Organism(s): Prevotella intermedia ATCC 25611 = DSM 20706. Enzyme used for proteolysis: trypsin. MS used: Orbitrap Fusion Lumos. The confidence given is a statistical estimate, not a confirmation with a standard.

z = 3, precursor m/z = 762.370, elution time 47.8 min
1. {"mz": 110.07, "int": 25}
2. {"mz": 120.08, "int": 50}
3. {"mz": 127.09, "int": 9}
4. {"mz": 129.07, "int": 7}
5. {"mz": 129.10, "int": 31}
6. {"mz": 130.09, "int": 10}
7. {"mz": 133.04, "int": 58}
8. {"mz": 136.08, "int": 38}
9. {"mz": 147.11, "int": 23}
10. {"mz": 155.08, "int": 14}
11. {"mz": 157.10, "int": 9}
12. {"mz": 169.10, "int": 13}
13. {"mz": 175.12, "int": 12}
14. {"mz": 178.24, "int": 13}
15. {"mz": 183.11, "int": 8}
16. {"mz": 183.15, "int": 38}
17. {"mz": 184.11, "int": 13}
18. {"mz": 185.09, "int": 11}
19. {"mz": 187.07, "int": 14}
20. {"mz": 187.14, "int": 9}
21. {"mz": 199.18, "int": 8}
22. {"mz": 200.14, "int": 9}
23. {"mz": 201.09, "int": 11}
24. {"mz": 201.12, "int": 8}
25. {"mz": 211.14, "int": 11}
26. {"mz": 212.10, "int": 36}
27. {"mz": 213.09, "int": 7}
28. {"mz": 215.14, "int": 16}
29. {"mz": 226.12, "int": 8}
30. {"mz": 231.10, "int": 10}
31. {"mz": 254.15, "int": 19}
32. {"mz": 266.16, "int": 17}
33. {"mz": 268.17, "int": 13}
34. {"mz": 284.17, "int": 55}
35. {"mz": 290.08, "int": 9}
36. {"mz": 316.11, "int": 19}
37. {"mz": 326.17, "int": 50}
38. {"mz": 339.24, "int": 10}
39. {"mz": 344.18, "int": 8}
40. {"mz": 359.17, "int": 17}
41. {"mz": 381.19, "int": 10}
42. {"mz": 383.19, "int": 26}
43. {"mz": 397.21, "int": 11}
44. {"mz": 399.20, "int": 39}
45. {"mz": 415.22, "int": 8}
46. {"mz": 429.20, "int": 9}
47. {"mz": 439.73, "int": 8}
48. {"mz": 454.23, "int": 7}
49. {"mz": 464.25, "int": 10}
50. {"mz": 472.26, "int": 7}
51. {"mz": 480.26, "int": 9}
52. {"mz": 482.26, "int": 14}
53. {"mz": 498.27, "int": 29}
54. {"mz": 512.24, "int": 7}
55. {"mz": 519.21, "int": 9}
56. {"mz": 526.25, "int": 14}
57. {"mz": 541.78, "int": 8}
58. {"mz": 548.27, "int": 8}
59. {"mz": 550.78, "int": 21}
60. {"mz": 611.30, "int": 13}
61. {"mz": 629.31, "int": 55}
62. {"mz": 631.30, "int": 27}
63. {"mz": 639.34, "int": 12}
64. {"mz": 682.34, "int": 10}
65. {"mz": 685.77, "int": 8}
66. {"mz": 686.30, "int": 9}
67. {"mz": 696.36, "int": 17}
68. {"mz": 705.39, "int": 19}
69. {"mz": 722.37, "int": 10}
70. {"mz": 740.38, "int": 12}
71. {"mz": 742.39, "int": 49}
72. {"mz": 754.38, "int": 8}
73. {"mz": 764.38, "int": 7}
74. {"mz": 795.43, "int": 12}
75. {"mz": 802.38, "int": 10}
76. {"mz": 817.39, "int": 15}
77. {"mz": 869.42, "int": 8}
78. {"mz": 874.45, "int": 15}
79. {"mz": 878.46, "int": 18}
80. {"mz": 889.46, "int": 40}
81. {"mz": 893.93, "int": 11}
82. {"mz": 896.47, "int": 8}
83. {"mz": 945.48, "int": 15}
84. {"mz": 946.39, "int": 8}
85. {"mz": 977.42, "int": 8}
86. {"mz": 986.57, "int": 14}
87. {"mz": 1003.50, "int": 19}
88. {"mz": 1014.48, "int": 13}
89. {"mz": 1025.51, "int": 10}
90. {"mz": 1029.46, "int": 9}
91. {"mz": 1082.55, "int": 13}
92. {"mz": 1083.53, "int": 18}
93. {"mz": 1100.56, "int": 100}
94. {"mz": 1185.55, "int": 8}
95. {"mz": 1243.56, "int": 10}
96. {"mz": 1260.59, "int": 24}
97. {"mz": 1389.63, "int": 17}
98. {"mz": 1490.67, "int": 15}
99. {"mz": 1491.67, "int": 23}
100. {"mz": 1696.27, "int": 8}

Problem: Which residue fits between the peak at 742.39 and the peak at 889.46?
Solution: Taking the difference yields 147.07, in agreement with phenylalanine (F), residue mass 147.07.

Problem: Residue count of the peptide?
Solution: Peptide length = 20 residues.

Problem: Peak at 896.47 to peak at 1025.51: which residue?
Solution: Subtraction gives 129.04, which matches the residue mass of glutamate (E) (129.04).

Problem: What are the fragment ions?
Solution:
| m/z | ion |
|---|---|
| 1100.56 | y(9) |
| 133.04 | imm(C(cam)) |
| 284.17 | y(2) |
| 629.31 | y(5) |
| 120.08 | imm(F) |
| 326.17 | internal PLD |
| 742.39 | y(6) |
| 889.46 | y(7) |
| 399.20 | y(3) |
| 183.15 | internal PL-CO |
| 212.10 | internal PN |
| 129.10 | a(2) |
| 498.27 | y(4) |
| 383.19 | internal GPLD |
| 110.07 | imm(H) |
| 1260.59 | y(10) |
| 147.11 | y(1) |
| 1491.67 | y(12) M+1 |
| 550.78 | y(9)²⁺ |
| 316.11 | internal DAE |
| 1003.50 | y(8) |
| 254.15 | b(3) |
| 878.46 | b(9)-H2O |
| 1083.53 | y(9)-NH3 |
| 1389.63 | y(11) |
| 266.16 | y(2)-H2O |
| 359.17 | internal PNF |
| 215.14 | internal LT |
| 1490.67 | y(12) |
| 526.25 | internal PLDAE |
| 482.26 | b(5) |
| 187.07 | internal DA |
| 155.08 | internal GP |
| 1082.55 | y(9)-H2O |
| 611.30 | y(5)-H2O |
| 268.17 | internal GPL |
| 184.11 | internal PN-CO |
| 639.34 | internal PLDAEL |
| 795.43 | b(8) |
| 397.21 | internal PLDA |
| 211.14 | internal PL |
| 201.09 | internal AE |
| 682.34 | b(7) |
| 464.25 | b(5)-H2O |
| 1243.56 | y(10)-NH3 |
| 1025.51 | b(10) |
| 130.09 | y(1)-NH3 |
| 802.38 | y(13)²⁺ |
| 381.19 | y(3)-H2O |
| 231.10 | internal TE |
| 519.21 | internal C(cam)PNF |
| 480.26 | y(4)-H2O |
| 290.08 | internal EC(cam) |
| 429.20 | internal LDAE |
| 187.14 | internal LT-CO |
| 157.10 | b(2) |
| 127.09 | internal GP-CO |
| 896.47 | b(9) |
| 1185.55 | b(11) |
| 415.22 | internal AELT |
| 541.78 | y(9)-H2O²⁺ |
| 344.18 | internal ELT |
| 213.09 | internal TE-H2O |
| 472.26 | internal PNFL |

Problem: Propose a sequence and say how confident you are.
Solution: VGPLDAELTEC(cam)PNFLMVDHK (confidence 0.99)

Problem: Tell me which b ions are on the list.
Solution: b2, b3, b5, b7, b8, b9, b10 and b11.